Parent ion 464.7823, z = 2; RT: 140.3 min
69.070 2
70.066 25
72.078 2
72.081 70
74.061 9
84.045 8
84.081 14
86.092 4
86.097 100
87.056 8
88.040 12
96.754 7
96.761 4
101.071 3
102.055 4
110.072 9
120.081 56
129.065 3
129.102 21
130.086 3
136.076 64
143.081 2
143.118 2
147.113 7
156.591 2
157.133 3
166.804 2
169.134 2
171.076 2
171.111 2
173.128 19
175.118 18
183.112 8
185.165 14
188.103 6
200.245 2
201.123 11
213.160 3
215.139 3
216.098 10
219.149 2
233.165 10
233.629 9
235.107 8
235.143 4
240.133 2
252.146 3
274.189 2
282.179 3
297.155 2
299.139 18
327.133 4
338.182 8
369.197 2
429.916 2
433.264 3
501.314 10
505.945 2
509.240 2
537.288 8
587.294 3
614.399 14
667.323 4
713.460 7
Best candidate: SLNGIGIVR
Confidence: doubtful, 30%
Next best: NTVLNIVR [doubtful, 30%]
Observed mass: 927.550 Da
Peak annotations, taking the likeliest candidate:
m/z 72.081: imm. V
m/z 86.097: imm. L/I
m/z 87.056: imm. N
m/z 173.128: a(2)
m/z 175.118: y(1)
m/z 183.112: b(2)-H2O
m/z 201.123: b(2)
m/z 274.189: y(2)
m/z 297.155: b(3)-H2O
m/z 614.399: y(6)

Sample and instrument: Organism of origin: Trichoplax sp. H2. Sample conditions: material: whole animals. The sample was digested using trypsin. The fragmentation method was HCD, and the measurements were made on Q Exactive.